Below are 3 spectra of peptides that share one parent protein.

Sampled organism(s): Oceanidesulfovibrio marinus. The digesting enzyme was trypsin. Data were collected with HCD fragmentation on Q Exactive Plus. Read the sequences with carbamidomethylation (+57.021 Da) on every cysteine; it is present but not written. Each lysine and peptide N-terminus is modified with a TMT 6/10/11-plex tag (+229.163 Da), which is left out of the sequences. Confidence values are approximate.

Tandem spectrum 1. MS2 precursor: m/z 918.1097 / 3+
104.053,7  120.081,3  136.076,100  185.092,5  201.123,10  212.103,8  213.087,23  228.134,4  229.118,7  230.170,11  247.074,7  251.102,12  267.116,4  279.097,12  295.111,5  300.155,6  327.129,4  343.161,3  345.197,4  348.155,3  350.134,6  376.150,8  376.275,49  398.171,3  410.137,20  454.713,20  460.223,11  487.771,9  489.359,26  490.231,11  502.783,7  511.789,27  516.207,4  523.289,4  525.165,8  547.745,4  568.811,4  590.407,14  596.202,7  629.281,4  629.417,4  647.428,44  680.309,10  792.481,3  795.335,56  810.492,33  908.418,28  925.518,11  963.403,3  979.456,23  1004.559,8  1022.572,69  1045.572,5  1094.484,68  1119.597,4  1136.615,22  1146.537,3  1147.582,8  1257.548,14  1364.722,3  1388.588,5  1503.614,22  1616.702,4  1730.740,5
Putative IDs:
#1 DDGYDIADYMDINPDYGTLK	0.99
Explained peaks:
- 376.28: y1
- 489.36: y2
- 590.41: y3
- 647.43: y4
- 810.49: y5
- 925.52: y6
- 1022.57: y7
- 511.79: y7++
- 1136.62: y8
- 568.81: y8++
- 1364.72: y10
- 345.20: b1
- 460.22: b2
- 680.31: b4
- 795.34: b5
- 908.42: b6
- 979.46: b7
- 1094.48: b8
- 1257.55: b9
- 1388.59: b10
- 1503.61: b11
- 1616.70: b12
- 1730.74: b13
- 629.42: y4-H2O
- 792.48: y5-H2O
- 1004.56: y7-H2O
- 502.78: y7-H2O++
- 1119.60: y8-NH3
- 185.09: int PD-CO
- 201.12: int DI-CO
- 212.10: int NP
- 213.09: int PD
- 228.13: int IN
- 229.12: int DI
- 247.07: int MD
- 251.10: int YD-CO
- 267.12: int YM-CO
- 279.10: int YD
- 295.11: int YM
- 300.16: int DIA
- 327.13: int NPD
- 343.16: int DIN
- 350.13: int ADY
- 376.15: int PDY
- 410.14: int DYM
- 525.17: int DYMD
- 104.05: imm M
- 136.08: imm Y
- 230.17: whole tag

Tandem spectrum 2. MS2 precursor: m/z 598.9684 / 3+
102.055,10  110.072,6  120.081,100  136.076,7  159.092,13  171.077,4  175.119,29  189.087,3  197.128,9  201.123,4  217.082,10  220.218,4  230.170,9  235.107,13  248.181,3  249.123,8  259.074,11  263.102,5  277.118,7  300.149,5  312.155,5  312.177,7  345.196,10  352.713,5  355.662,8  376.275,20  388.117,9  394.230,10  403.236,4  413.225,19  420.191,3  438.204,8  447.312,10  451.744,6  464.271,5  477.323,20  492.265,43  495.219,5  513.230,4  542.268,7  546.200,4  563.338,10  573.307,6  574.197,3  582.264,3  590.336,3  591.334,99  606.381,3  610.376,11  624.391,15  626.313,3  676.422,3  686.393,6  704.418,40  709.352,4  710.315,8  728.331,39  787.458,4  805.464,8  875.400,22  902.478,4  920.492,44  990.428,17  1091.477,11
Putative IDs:
#1 DFVLTDFEGETHR	0.99
Explained peaks:
- 175.12: y1
- 312.18: y2
- 413.23: y3
- 542.27: y4
- 300.15: y5++
- 728.33: y6
- 875.40: y7
- 438.20: y7++
- 990.43: y8
- 1091.48: y9
- 345.20: b1
- 492.27: b2
- 591.33: b3
- 704.42: b4
- 805.46: b5
- 920.49: b6
- 582.26: y5-NH3
- 710.32: y6-H2O
- 355.66: y6-H2O++
- 787.46: b5-H2O
- 902.48: b6-H2O
- 464.27: a2
- 563.34: a3
- 676.42: a4
- 189.09: int TD-CO
- 217.08: int TD
- 235.11: int DF-CO
- 249.12: int FE-CO
- 263.10: int DF
- 277.12: int FE
- 102.06: imm E
- 110.07: imm H
- 120.08: imm F
- 230.17: whole tag

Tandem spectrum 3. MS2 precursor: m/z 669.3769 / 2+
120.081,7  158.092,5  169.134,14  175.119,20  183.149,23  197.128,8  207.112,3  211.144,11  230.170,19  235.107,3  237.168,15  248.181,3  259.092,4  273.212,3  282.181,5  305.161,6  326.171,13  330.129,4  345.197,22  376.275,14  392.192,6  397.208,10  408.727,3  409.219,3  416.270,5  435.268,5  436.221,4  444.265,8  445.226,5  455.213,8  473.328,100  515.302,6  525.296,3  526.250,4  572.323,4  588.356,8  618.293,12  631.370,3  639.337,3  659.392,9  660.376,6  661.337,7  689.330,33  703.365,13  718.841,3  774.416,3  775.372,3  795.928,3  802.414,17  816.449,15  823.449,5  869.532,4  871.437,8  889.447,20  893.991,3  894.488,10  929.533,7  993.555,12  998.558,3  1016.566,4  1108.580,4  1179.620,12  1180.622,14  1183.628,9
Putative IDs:
#1 DVAGMLLSFR	0.99
Explained peaks:
- 175.12: y1
- 409.22: y3
- 823.45: y7
- 894.49: y8
- 993.56: y9
- 345.20: b1
- 444.27: b2
- 515.30: b3
- 572.32: b4
- 703.37: b5
- 816.45: b6
- 929.53: b7
- 1016.57: b8
- 158.09: y1-NH3
- 305.16: y2-NH3
- 392.19: y3-NH3
- 998.56: b8-H2O
- 416.27: a2
- 660.38: p-H2O++
- 120.08: imm F
- 230.17: whole tag

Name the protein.
maltose alpha-D-glucosyltransferase (treS, A0A6P1ZK20).

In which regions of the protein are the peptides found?
DDGYDIADYMDINPDYGTLK (69-88), DFVLTDFEGETHR (969-981), DVAGMLLSFR (995-1004).

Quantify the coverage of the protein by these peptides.
The peptides cover 43 of the 1110 residues, i.e. 4%.